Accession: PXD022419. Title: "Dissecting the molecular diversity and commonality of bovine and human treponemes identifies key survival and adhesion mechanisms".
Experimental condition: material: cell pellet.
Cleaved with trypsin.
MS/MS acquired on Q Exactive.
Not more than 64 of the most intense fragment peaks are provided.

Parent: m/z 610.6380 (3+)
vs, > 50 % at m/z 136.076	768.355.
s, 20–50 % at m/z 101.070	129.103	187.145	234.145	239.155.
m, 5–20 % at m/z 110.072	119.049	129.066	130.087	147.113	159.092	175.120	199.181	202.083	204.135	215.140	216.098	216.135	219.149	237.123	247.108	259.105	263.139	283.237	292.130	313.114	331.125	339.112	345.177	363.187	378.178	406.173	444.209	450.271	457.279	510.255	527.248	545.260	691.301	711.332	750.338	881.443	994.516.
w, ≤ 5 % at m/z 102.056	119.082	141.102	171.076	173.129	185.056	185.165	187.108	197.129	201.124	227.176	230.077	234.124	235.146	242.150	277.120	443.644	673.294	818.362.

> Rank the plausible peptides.
TLDNTYQLIGSNFESK [near certain]

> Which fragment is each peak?
101.07 immonium Q; 102.06 immonium E; 129.10 y(1)-H2O+; 130.09 y(1)-NH3+; 136.08 immonium Y; 147.11 y(1)+; 187.15 a(2)+; 197.13 b(2)-H2O+; 199.18 internal LI-CO; 202.08 internal SN; 215.14 b(2)+; 216.10 internal NT; 216.14 y(2)-H2O+; 227.18 internal LI; 230.08 internal DN; 234.15 y(2)+; 242.15 internal QL; 259.11 internal GSN; 277.12 internal FE; 292.13 internal YQ; 313.11 internal DNT-H2O; 331.13 internal DNT; 345.18 y(3)-H2O+; 363.19 y(3)+; 406.17 internal GSNF; 444.21 b(4)+; 510.26 y(4)+; 527.25 b(5)-H2O+; 545.26 b(5)+; 691.30 b(6)-NH3+; 711.33 y(6)+; 750.34 y(7)-H2O+; 768.36 y(7)+; 818.36 b(7)-H2O+; 881.44 y(8)+; 994.52 y(9)+

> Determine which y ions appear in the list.
y1, y2, y3, y4, y6, y7, y8 and y9.